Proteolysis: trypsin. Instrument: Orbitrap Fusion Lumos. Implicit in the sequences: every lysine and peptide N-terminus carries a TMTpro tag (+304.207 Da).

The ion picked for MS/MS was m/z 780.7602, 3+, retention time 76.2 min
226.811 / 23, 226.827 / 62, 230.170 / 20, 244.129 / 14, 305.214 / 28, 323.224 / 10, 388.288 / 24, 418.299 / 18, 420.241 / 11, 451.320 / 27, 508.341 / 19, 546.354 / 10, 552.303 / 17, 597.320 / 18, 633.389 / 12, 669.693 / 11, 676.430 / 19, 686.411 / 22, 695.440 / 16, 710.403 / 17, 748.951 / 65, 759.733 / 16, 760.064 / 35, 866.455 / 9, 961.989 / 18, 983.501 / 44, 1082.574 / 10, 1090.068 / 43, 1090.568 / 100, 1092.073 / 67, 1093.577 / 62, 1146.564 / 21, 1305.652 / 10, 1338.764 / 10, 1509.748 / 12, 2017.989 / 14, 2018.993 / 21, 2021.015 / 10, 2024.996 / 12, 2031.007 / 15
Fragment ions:
y1 451.32
y2 508.34
y10 1305.65
y12 1509.75
y17^2 961.99
b1 418.30
b3 546.35
b4 633.39
tag ion 305.21
Best match: LGASVVGFSDSANTSLGK and a sodium ion in place of a proton (+21.982 Da), position not fixed by the fragments
Match confidence: 0.40
Other contenders: anything else [0.60]